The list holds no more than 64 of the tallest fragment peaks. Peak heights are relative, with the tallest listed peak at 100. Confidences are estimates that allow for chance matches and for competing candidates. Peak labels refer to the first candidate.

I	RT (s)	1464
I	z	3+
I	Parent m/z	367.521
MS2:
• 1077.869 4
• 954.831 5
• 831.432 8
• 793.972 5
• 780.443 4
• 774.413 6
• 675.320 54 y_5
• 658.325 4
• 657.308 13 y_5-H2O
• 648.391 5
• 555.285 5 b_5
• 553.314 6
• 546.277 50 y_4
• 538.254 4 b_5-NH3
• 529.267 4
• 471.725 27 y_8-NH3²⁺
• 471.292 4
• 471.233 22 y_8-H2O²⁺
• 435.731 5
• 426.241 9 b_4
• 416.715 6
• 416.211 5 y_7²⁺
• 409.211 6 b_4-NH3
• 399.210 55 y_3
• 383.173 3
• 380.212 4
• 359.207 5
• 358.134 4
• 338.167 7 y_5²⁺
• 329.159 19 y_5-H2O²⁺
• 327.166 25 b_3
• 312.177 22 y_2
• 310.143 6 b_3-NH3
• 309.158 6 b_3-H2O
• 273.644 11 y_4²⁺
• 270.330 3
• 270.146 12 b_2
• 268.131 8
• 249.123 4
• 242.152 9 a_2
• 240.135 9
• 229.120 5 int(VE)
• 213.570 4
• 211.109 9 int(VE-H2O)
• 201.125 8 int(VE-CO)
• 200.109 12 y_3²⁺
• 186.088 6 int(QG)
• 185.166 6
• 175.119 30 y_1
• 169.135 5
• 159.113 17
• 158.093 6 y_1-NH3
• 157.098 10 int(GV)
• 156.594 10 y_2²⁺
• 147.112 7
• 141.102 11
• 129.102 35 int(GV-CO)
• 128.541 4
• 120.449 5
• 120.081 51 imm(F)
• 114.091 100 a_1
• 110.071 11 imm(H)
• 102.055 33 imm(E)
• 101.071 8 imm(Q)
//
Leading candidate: (ac)-VQGVEFSHR (0.99)
Explained intensity: 81%; Species: Homo sapiens; Residues the ladder does not order: V1-Q2

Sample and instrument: The sample comes from Homo sapiens. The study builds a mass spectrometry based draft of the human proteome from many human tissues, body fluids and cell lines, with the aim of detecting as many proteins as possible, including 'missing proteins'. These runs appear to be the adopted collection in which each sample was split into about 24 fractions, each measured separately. Peptides were produced with trypsin as the protease. Precursor fragmentation: HCD.